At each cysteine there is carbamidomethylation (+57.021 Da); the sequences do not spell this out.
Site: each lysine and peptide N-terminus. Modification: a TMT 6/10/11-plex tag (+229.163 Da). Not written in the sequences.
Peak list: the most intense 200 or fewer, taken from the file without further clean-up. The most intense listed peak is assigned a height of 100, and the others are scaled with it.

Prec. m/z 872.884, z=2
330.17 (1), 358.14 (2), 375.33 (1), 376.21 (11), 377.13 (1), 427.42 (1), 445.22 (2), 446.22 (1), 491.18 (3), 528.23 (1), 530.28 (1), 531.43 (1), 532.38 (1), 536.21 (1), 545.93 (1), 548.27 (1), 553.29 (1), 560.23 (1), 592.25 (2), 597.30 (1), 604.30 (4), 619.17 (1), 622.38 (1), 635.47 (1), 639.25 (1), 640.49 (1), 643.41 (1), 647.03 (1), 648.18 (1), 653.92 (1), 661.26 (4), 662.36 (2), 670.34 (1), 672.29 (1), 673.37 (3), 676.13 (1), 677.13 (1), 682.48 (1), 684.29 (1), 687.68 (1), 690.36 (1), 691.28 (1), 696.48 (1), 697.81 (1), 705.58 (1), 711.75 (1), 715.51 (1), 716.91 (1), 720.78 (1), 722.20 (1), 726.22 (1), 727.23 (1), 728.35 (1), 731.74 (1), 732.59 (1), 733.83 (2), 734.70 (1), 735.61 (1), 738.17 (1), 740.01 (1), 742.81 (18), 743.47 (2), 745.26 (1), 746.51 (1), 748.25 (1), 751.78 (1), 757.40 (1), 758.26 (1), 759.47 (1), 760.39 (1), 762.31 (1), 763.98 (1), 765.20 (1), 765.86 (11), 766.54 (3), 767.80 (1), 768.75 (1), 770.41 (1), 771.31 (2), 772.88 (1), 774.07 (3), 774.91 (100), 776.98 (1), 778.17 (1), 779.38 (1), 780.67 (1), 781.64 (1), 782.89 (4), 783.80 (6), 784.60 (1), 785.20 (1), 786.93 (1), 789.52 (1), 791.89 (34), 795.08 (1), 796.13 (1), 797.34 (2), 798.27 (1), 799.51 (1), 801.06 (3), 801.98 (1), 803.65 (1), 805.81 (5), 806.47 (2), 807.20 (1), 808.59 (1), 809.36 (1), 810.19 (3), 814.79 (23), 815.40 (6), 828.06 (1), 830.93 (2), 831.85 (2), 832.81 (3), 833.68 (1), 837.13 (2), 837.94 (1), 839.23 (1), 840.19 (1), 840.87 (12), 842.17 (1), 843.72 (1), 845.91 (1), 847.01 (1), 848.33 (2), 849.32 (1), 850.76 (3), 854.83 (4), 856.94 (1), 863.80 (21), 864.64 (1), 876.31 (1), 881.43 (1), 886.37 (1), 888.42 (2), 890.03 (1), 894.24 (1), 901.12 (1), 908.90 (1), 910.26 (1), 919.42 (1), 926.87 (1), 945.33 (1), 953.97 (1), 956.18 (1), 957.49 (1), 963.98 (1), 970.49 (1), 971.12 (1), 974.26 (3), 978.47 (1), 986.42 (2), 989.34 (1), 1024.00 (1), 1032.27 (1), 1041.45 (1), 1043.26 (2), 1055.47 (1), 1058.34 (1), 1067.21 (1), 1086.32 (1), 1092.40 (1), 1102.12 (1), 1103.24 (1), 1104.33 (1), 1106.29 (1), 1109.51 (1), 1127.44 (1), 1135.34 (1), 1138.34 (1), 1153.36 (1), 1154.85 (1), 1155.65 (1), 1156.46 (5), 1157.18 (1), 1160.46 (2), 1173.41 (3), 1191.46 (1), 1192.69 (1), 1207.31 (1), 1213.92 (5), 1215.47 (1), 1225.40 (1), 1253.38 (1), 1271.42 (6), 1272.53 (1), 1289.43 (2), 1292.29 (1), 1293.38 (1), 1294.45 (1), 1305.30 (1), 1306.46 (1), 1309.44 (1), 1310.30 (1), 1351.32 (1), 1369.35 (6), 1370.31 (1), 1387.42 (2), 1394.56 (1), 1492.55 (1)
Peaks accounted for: 376.21 (y1 +K) | 491.18 (y2 +D) | 604.30 (y3 +L) | 445.22 (b2 +QS) | 592.25 (b3 +M[Oxidation]) | 974.26 (b6 +S[Phospho]SQ) | 673.37 (y4-98) | 661.26 (b4-98) | 1156.46 (b8-98) | 1271.42 (b9-98) | 863.80 (prec-18^2) | 377.13 (y1 iso1) | 446.22 (b2 iso1) | 662.36 (b4-98 iso1) | 1272.53 (b9-98 iso1)
Likeliest peptide: QSM[Oxidation]S[Phospho]SQS[Phospho]LDK
Posterior probability: 0.85
Other possibilities: QSM[Oxidation]S[Phospho]S[Phospho]QSLDK (prob. 0.10)
Positional isomers that this scan does not fully resolve.
Modified residues: oxidation on M3, phosphorylation on S4 and phosphorylation on S7 | Chemical formula: C59[13C]8H117N15[15N]2O30P2S | Theoretical neutral mass: 1743.7557 Da | Bond coverage: 6 of 9 | Source protein: Amyloid-beta A4 precursor protein-binding family A member 1 (APBA1, Q02410) | Location: 279-288

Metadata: The sample under study is from Homo sapiens. The sample: material: liver biopsy; clinical group: chronic hepatitis C virus infection; treatment: before and after direct-acting antiviral therapy mixed in TMT plex. Instrument used: Orbitrap Fusion. Expect fragment mass errors of up to 0.5 m/z.